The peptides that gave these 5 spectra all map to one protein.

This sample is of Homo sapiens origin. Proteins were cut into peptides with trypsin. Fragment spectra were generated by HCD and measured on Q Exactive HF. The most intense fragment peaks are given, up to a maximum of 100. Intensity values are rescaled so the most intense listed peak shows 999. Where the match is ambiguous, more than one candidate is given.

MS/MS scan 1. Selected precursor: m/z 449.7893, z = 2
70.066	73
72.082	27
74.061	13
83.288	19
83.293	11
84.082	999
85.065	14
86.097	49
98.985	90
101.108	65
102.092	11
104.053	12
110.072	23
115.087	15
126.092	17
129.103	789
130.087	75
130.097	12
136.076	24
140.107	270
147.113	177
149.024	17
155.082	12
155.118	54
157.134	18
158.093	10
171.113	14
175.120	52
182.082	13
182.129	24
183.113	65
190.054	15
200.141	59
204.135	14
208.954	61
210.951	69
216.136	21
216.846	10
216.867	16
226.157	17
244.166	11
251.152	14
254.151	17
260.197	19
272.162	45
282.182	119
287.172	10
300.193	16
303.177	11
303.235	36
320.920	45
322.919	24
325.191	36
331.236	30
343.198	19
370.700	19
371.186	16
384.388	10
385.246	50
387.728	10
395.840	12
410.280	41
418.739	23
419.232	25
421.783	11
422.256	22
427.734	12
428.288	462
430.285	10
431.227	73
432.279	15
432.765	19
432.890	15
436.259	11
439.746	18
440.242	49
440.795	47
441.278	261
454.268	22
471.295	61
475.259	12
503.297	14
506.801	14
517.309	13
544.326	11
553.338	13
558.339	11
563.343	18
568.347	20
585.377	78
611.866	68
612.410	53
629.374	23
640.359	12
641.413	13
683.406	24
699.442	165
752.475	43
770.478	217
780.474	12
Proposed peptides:
1. KASK[Propionyl]PK[Propionyl]K (confidence 0.90)
Peak identities: 70.066 -> imm P; 84.082 -> imm K-NH3; 101.108 -> a1; 129.103 -> y1-H2O; 130.087 -> y1-NH3; 147.113 -> y1; 182.129 -> b2-H2O; 183.113 -> b2-NH3; 200.141 -> b2; 287.172 -> b3; 325.191 -> internal-ASK[Propionyl]-H2O; 331.236 -> y2; 343.198 -> internal-ASK[Propionyl]; 410.280 -> y3-H2O; 428.288 -> y3; 441.278 -> precursor-NH3²⁺; 454.268 -> b4-NH3; 471.295 -> b4; 553.338 -> internal-SK[Propionyl]PK[Propionyl]; 568.347 -> b5; 612.410 -> y4; 699.442 -> y5; 752.475 -> b6; 770.478 -> y6

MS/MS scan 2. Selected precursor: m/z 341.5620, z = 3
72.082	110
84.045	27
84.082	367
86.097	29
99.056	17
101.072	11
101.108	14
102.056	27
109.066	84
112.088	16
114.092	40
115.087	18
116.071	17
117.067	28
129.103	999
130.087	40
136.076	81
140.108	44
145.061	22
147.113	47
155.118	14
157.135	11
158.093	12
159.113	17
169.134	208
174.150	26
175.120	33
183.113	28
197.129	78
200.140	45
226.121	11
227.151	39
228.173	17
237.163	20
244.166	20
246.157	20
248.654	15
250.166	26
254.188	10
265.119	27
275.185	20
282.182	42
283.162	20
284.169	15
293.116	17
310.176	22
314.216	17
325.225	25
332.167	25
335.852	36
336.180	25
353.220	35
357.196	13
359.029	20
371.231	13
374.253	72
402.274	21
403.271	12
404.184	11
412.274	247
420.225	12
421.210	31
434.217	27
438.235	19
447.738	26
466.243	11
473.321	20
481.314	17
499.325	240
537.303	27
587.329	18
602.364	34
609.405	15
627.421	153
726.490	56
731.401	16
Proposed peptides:
1. AKPVKPK[Propionyl]AK (confidence 0.90)
Peak identities: 72.082 -> imm V; 84.082 -> imm K-NH3; 101.108 -> imm K; 129.103 -> y1-H2O; 130.087 -> y1-NH3; 147.113 -> y1; 183.113 -> b2-NH3; 200.140 -> b2; 250.166 -> y4²⁺; 275.185 -> y7³⁺; 314.216 -> y5²⁺; 325.225 -> internal-KPV; 353.220 -> internal-PK[Propionyl]A; 402.274 -> y3; 403.271 -> b7²⁺; 412.274 -> y7²⁺; 481.314 -> y4-H2O; 499.325 -> y4; 627.421 -> y5; 726.490 -> y6

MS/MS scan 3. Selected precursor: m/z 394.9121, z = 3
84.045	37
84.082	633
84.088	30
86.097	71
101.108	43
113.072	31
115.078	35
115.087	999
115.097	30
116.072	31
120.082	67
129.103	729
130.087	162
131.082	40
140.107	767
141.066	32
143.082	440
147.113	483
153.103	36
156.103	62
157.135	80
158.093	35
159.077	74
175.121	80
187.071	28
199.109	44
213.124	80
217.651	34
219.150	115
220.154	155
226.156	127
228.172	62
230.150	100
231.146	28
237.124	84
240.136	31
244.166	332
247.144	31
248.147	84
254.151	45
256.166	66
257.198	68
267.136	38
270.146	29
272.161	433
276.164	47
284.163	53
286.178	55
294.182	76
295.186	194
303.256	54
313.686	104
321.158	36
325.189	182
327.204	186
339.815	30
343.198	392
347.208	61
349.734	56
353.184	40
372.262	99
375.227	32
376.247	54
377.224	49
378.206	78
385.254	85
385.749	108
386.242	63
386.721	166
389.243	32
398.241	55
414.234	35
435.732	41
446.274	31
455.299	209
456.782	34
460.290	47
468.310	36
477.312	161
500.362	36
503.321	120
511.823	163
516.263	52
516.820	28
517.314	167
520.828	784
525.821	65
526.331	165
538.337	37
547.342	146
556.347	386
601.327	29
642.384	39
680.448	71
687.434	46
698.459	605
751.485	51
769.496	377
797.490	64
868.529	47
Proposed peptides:
1. AASK[Propionyl]APTKKPK (confidence 0.90)
Peak identities: 84.082 -> imm K-NH3; 101.108 -> imm K; 115.087 -> a2; 129.103 -> y1-H2O; 130.087 -> y1-NH3; 131.082 -> internal-AS-CO; 141.066 -> internal-AS-H2O; 143.082 -> b2; 147.113 -> y1; 159.077 -> internal-AS; 199.109 -> b4-NH3²⁺; 226.156 -> y2-H2O; 228.172 -> internal-K[Propionyl]A-CO; 230.150 -> internal-TK; 244.166 -> y2; 254.151 -> internal-SK[Propionyl]-H2O; 256.166 -> internal-K[Propionyl]A; 257.198 -> internal-KK; 270.146 -> internal-APT; 272.161 -> internal-SK[Propionyl]; 325.189 -> internal-ASK[Propionyl]-H2O; 327.204 -> internal-PTK; 343.198 -> internal-ASK[Propionyl]; 349.734 -> y6²⁺; 372.262 -> y3; 376.247 -> y7-H2O²⁺; 385.254 -> y7²⁺; 386.242 -> a4; 398.241 -> internal-APTK; 414.234 -> b4; 455.299 -> internal-PTKK; 468.310 -> y8-H2O²⁺; 477.312 -> y8²⁺; 500.362 -> y4; 511.823 -> y9-H2O²⁺; 520.828 -> y9²⁺; 547.342 -> y10-H2O²⁺; 556.347 -> y10²⁺; 680.448 -> y6-H2O; 698.459 -> y6; 751.485 -> y7-H2O; 769.496 -> y7

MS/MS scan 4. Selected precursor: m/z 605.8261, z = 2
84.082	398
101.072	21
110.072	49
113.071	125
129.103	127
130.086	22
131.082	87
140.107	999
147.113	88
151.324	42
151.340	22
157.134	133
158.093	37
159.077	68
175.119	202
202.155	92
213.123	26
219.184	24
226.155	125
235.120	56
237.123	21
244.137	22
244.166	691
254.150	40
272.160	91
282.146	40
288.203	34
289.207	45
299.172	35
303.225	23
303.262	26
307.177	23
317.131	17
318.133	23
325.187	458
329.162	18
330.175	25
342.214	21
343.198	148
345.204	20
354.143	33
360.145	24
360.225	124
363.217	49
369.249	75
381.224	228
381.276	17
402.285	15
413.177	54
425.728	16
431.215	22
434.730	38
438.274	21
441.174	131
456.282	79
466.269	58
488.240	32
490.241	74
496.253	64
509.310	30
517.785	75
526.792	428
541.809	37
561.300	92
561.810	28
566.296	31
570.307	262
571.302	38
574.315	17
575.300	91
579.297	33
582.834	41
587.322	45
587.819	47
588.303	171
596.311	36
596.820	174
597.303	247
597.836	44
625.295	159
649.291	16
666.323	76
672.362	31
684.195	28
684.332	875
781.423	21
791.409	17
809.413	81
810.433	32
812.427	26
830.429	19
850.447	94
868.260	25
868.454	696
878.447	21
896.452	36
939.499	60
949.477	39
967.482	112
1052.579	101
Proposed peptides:
1. ASK[Propionyl]K[Propionyl]STDHPK (confidence 0.90)
Peak identities: 84.082 -> imm K-NH3; 110.072 -> imm H; 129.103 -> y1-H2O; 130.086 -> y1-NH3; 131.082 -> a2; 147.113 -> y1; 159.077 -> b2; 226.155 -> y2-H2O; 235.120 -> internal-HP; 244.166 -> y2; 254.150 -> internal-SK[Propionyl]-H2O; 272.160 -> internal-SK[Propionyl]; 325.187 -> b3-H2O; 343.198 -> b3; 354.143 -> internal-TDH; 363.217 -> y3-H2O; 369.249 -> internal-K[Propionyl]K[Propionyl]; 381.224 -> y3; 425.728 -> y7-H2O²⁺; 434.730 -> y7²⁺; 438.274 -> internal-SK[Propionyl]K[Propionyl]-H2O; 441.174 -> internal-STDH; 456.282 -> internal-SK[Propionyl]K[Propionyl]; 496.253 -> y4; 509.310 -> b4-H2O; 517.785 -> y8-H2O²⁺; 526.792 -> y8²⁺; 561.300 -> y9-H2O²⁺; 570.307 -> y9²⁺; 596.820 -> precursor-H2O²⁺; 597.303 -> y5; 666.323 -> y6-H2O; 684.332 -> y6; 830.429 -> b7; 850.447 -> y7-H2O; 868.454 -> y7; 949.477 -> b8-H2O; 967.482 -> b8; 1052.579 -> y8

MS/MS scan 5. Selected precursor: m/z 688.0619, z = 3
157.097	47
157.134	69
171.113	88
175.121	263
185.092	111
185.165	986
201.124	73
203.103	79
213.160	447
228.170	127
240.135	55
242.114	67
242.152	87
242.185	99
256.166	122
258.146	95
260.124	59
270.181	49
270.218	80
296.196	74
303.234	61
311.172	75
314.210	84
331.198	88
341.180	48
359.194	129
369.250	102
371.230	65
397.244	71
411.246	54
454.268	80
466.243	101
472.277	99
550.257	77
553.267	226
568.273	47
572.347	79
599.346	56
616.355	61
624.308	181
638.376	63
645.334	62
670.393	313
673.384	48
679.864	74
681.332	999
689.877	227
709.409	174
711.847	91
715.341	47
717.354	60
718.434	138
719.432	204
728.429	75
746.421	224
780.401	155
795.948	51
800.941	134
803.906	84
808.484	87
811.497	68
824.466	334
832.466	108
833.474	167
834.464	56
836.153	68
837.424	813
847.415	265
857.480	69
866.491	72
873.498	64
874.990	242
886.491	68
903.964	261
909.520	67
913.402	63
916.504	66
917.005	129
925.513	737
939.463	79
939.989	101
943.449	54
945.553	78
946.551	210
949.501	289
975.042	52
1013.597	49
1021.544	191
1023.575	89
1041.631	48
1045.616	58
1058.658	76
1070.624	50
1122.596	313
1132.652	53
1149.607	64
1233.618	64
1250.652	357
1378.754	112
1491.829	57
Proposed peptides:
1. LVTTGVLKQTK[Propionyl]GVGASGSFR (confidence 0.90)
Peak identities: 157.097 -> internal-GV; 175.121 -> y1; 185.092 -> internal-TT-H2O; 185.165 -> a2; 201.124 -> internal-VT; 203.103 -> internal-TT; 213.160 -> b2; 240.135 -> internal-TGV-H2O; 242.114 -> internal-TTG-H2O; 242.152 -> internal-K[Propionyl]G; 242.185 -> internal-LK; 258.146 -> internal-TGV; 260.124 -> internal-TTG; 270.181 -> internal-GVL; 296.196 -> b3-H2O; 314.210 -> b3; 359.194 -> internal-VTTG; 371.230 -> internal-TGVL; 397.244 -> b4-H2O; 454.268 -> b5-H2O; 466.243 -> y4; 472.277 -> b5; 553.267 -> y5; 624.308 -> y6; 681.332 -> y7; 689.877 -> y13²⁺; 746.421 -> y14²⁺; 780.401 -> y8; 795.948 -> y15²⁺; 824.466 -> y16²⁺; 837.424 -> y9; 874.990 -> y17²⁺; 916.504 -> y18-H2O²⁺; 917.005 -> y18-NH3²⁺; 925.513 -> y18²⁺; 975.042 -> y19²⁺; 1021.544 -> y10; 1041.631 -> b10; 1122.596 -> y11; 1233.618 -> y12-NH3; 1250.652 -> y12; 1378.754 -> y13; 1491.829 -> y14

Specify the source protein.
Histone H1.0 (H1-0, P07305).

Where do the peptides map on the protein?
ASKKSTDHPK (18-27), LVTTGVLKQTKGVGASGSFR (75-94), KASKPKK (122-128), AASKAPTKKPK (129-139), AKPVKPKAK (176-184).

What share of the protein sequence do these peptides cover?
In residues: 57 of 194, or 29%.